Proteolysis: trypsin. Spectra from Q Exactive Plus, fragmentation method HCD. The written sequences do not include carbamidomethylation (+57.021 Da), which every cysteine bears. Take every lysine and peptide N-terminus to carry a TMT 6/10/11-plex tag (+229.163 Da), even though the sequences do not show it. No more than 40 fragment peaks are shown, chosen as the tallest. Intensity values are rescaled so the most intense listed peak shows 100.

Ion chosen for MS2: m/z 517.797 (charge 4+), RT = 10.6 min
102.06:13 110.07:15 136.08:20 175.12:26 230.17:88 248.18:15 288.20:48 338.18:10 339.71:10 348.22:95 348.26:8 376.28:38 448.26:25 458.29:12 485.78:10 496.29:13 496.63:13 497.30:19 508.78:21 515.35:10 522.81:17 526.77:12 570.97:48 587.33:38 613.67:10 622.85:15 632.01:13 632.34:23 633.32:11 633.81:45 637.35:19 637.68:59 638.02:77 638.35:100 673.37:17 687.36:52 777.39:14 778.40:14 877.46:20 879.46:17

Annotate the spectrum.
102.06	imm(E)
136.08	imm(Y)
230.17	whole tag
339.71	y_3-17^2
348.22	y_3^2
376.28	y_1
448.26	y_5^2
458.29	b_4^2
515.35	y_2-17
522.81	b_5^2
587.33	b_6^2
622.85	b_7^2
687.36	b_8^2

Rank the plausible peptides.
QAEKEEAEYRK
Chance of being right: 99%

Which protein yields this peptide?
Tyrosine-protein kinase receptor (IGF-1R, M1SQS2), residues 709 to 719 (other genes whose proteins hold it: 1).